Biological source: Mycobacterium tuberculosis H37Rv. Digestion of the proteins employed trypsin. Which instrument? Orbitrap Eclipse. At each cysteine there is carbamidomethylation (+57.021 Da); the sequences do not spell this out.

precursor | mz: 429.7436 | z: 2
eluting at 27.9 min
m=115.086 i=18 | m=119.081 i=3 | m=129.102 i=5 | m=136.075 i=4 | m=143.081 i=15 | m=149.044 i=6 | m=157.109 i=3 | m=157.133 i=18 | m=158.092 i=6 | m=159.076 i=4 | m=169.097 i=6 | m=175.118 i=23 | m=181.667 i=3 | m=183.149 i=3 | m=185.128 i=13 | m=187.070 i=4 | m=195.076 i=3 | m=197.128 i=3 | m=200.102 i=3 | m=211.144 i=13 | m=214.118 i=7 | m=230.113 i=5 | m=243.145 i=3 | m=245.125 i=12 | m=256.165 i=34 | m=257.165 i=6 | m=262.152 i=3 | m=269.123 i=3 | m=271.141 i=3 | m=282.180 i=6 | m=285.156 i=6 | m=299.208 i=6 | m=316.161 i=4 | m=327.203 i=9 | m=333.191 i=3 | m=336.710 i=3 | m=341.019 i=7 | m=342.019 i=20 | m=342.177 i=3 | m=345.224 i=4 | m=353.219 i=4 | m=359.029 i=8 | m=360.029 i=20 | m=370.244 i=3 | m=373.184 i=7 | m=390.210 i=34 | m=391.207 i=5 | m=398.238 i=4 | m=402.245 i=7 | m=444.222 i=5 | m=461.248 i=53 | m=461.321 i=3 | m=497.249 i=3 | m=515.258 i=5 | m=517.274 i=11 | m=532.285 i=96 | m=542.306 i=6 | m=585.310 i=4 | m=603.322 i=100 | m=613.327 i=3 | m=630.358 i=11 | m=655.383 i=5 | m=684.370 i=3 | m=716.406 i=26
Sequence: AALAAAGASR
Confidence: 0.99
Modifications: none | Theoretical neutral mass: 857.4719 Da | Error: +0.9 ppm | Bond coverage: 8 of 9 | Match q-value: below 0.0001 | Taxon: Mycobacterium tuberculosis | Neutral mass: 857.473 Da
Fragment annotation: 115.086 is a2 | 143.081 is b2 | 157.109 is y1-H2O | 157.133 is internal AL-CO | 158.092 is y1-NH3 | 159.076 is internal AS | 175.118 is y1 | 185.128 is internal AL | 200.102 is internal AAG | 214.118 is internal AAA | 245.125 is y2-NH3 | 256.165 is b3 | 262.152 is y2 | 271.141 is internal AAAG | 299.208 is a4 | 316.161 is y3-NH3 | 327.203 is b4 | 333.191 is y3 | 370.244 is a5 | 373.184 is y4-NH3 | 390.210 is y4 | 398.238 is b5 | 444.222 is y5-NH3 | 461.248 is y5 | 515.258 is y6-NH3 | 532.285 is y6 | 585.310 is y7-H2O | 603.322 is y7 | 684.370 is b9 | 716.406 is y8